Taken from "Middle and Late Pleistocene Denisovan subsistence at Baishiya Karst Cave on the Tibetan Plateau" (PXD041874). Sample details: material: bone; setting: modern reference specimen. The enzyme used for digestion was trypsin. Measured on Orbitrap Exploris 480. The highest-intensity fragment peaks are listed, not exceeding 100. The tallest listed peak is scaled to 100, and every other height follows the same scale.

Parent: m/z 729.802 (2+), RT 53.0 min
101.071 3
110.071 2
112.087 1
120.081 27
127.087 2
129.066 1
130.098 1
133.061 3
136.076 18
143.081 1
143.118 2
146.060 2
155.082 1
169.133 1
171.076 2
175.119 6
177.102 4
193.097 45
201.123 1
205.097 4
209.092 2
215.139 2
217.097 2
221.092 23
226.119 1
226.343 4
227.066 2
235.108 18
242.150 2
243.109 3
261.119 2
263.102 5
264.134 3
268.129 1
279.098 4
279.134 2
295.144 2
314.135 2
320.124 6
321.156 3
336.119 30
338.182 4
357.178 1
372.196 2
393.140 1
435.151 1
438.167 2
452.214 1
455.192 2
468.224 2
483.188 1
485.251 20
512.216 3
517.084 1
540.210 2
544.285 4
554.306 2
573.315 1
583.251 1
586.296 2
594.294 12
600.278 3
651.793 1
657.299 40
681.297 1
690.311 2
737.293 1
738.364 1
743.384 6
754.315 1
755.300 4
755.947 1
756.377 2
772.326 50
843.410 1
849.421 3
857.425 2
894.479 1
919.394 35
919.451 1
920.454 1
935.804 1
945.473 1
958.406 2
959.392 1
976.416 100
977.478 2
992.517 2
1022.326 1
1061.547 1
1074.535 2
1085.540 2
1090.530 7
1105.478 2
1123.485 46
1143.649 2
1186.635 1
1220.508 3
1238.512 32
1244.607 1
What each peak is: 175.12 = y1, 338.18 = y2, 485.25 = y3, 600.28 = y4, 657.30 = y5, 772.33 = y6, 919.39 = y7, 976.42 = y8, 1123.49 = y9, 1238.51 = y10, 221.09 = b2, 336.12 = b3, 483.19 = b4, 540.21 = b5, 321.16 = y2-NH3, 468.22 = y3-NH3, 583.25 = y4-NH3, 754.32 = y6-H2O, 755.30 = y6-NH3, 958.41 = y8-H2O, 959.39 = y8-NH3, 1105.48 = y9-H2O, 1220.51 = y10-H2O, 193.10 = a2, 455.19 = a4, 512.22 = a5, 177.10 = int FG-CO, 205.10 = int FG, 235.11 = int DF-CO, 263.10 = int DF, 279.10 = int YD, 320.12 = int DFG, 435.15 = int FDGD, 112.09 = imm. R-NH3, 120.08 = imm. F, 136.08 = imm. Y
Best candidate: GYDFGFDGDFYR (prob. 0.99)
Modifications: none
Calculated monoisotopic mass: 1457.5888 Da
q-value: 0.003
Precursor neutral mass: 1457.589 Da
Stretches of unproven order: G1-Y2